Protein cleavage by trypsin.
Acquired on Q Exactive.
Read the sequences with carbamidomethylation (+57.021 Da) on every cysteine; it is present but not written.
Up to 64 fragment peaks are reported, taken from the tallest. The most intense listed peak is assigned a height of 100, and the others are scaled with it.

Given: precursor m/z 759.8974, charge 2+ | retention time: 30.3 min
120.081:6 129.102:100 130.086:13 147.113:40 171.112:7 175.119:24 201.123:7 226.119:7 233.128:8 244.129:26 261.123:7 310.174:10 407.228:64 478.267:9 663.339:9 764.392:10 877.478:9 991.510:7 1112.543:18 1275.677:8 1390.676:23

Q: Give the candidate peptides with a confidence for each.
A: KDGNLNLTGQAPYK
Reliability: very strong

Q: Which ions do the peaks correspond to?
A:
mz,ion
129.102,y1-H2O
130.086,y1-NH3
147.113,y1
226.119,b2-H2O
233.128,int(PY-CO)
244.129,b2
261.123,int(PY)
310.174,y2
407.228,y3
478.267,y4
663.339,y6
764.392,y7
877.478,y8
991.510,y9
1275.677,y12
1390.676,y13